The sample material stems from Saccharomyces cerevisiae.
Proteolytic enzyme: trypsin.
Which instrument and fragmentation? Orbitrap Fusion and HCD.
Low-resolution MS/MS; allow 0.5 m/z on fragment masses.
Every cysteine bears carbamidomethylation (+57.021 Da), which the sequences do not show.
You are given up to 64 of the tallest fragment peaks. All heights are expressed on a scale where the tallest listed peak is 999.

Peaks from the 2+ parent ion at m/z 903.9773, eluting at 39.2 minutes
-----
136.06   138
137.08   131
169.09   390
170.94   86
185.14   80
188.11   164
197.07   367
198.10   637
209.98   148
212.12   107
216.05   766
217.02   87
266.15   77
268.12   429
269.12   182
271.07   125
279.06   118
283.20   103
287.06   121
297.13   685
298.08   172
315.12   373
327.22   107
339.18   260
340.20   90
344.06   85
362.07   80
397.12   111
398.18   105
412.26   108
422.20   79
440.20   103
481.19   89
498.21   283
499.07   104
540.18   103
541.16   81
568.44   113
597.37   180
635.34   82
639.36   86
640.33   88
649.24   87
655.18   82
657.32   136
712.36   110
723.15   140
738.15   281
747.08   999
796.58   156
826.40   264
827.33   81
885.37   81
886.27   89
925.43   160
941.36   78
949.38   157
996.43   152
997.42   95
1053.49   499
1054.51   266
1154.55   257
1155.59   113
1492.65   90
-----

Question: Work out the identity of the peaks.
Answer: 188.11: a2, 198.10: b2-H2O, 216.05: b2, 266.15: y2-NH3, 283.20: y2, 287.06: a3, 297.13: b3-H2O, 315.12: b3, 397.12: y3, 412.26: b4, 481.19: y4-NH3, 498.21: y4, 499.07: y4 13C, 597.37: y5, 635.34: b7-H2O, 712.36: y6, 747.08: y15²⁺, 796.58: y16²⁺, 826.40: y7, 827.33: y7 13C, 925.43: y8, 996.43: y9, 997.42: y9 13C, 1053.49: y10, 1054.51: y10 13C, 1154.55: y11, 1155.59: y11 13C, 1492.65: y15

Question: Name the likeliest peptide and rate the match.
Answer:
1. NTVPVAATGAVNDVTNQK(+8) [0.99]

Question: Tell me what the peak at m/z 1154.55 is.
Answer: The m/z 1154.55 peak is y11, meaning the last 11 residues (TGAVNDVTNQK), charge 1+.

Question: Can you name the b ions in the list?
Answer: b2, b3 and b4.